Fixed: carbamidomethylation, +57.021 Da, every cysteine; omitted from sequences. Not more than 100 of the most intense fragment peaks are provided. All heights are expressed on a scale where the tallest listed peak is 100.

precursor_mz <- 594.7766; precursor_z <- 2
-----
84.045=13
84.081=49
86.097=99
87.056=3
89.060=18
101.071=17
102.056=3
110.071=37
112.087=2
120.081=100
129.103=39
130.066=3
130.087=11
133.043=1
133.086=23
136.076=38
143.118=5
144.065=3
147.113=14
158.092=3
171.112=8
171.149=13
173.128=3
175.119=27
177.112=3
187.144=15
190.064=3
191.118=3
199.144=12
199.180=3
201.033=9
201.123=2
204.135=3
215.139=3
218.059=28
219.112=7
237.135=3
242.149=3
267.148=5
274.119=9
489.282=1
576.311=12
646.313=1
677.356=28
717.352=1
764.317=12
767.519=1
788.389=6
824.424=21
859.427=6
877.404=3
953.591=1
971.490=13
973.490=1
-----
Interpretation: GCFFTSSGGLR
Assignment confidence: 0.99
Molecular formula: C51H77N15O16S
Monoisotopic mass: 1187.5393 Da
Error: -0.6 ppm
Matched intensity: 46%
Bond coverage: 6 of 10
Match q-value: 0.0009
Order not shown by the fragments: G1-C2, S7-L10
Peak labels: imm. L/I (86.097), imm. R-NH3 (112.087), imm. F (120.081), imm. C(cam) (133.043), internal GL-CO (143.118), y1-NH3 (158.092), internal GL (171.112), y1 (175.119), a2 (190.064), b2 (218.059), y5 (489.282), y6 (576.311), y7 (677.356), y8 (824.424), y9 (971.490)

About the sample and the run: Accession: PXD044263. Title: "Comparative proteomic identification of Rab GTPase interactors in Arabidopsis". The sample was taken from Arabidopsis thaliana. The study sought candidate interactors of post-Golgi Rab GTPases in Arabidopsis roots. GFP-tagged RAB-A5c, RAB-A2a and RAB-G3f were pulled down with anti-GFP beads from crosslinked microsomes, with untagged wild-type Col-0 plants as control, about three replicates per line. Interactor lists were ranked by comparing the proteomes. Digestion: trypsin. Tandem mass spectra were obtained on Q Exactive.